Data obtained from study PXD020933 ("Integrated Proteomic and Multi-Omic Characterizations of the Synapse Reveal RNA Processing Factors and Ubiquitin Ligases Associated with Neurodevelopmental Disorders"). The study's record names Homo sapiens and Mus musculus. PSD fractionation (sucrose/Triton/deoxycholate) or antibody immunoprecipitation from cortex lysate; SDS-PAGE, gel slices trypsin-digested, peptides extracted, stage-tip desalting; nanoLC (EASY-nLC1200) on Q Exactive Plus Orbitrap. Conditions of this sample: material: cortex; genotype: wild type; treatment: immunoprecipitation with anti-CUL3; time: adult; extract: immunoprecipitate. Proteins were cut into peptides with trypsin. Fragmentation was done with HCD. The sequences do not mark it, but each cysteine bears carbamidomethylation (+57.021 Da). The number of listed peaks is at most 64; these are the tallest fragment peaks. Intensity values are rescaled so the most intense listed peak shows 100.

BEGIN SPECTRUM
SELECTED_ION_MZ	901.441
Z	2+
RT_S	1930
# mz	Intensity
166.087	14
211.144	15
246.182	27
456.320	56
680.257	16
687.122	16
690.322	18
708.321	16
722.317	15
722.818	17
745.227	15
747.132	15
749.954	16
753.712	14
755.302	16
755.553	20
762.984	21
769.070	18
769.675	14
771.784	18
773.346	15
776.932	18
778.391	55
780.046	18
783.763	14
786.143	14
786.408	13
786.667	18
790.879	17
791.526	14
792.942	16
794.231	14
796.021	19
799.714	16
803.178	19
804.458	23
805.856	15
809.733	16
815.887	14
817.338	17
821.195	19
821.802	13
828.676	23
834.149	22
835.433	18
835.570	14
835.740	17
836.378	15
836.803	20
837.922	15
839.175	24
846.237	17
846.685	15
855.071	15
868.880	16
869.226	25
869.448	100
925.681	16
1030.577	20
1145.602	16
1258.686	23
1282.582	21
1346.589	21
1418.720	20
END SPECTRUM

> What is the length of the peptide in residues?
15 residues.

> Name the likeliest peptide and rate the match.
VM[Oxidation]HCLDKSTEEPIVK
ID confidence: fairly confident, 90%

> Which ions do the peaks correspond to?
246.182 y2
456.320 y4
1030.577 y9
1145.602 y10
1258.686 y11
1418.720 y12
778.391 y13^2+
1346.589 b11
722.317 b12^2+
1282.582 b11-64
869.448 parent-64^2+
722.818 b12^2+ iso1